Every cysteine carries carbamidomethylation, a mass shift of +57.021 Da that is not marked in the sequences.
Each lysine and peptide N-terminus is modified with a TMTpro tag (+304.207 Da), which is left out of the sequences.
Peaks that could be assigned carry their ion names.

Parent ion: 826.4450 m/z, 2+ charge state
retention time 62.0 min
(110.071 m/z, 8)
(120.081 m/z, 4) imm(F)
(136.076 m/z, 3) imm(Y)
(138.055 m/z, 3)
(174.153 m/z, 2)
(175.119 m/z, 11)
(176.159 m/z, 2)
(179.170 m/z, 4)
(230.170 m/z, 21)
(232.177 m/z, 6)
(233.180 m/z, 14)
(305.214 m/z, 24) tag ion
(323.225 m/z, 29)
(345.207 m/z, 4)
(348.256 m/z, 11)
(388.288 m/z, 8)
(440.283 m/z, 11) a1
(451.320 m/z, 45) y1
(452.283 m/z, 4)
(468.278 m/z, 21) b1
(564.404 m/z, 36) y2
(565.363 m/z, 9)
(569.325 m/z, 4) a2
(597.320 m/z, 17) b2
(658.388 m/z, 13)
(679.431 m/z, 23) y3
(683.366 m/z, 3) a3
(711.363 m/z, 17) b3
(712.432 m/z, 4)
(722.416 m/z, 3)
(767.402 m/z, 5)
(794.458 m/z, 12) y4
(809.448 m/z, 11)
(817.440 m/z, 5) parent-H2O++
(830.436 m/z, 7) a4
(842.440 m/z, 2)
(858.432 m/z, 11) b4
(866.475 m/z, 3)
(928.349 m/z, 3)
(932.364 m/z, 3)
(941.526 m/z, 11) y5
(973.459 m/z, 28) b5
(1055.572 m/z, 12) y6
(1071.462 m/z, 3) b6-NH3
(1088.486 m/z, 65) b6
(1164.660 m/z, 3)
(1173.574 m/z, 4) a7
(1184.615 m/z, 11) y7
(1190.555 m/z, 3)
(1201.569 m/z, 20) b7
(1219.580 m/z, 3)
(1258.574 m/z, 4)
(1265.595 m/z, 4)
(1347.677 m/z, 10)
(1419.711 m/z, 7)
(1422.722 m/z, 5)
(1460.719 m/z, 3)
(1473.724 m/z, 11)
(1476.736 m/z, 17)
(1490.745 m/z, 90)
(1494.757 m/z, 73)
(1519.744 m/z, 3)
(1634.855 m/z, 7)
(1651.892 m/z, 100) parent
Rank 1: YENFDDIK
Probability: 0.95
Other candidates: YENFDDLK 0.05
Elemental formula: C63[13C]14H116N12[15N]4O23; Theoretical neutral mass: 1650.8750 Da; Precursor mass error: +0.3 ppm; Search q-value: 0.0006; Observed mass: 1650.875 Da; Stretches of unproven order: none

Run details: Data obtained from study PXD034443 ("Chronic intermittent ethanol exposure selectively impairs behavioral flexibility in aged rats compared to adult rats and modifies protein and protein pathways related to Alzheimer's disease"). The sample was sourced from Rattus norvegicus. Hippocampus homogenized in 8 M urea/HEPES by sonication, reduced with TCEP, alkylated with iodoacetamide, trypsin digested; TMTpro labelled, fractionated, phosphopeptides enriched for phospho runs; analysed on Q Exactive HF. Recorded for this sample: material: hippocampus; time: aged (70 weeks old at start); tmt mix: ethanol gavage and water gavage rats; fraction: 19. Digested with trypsin. Measured on Q Exactive HF.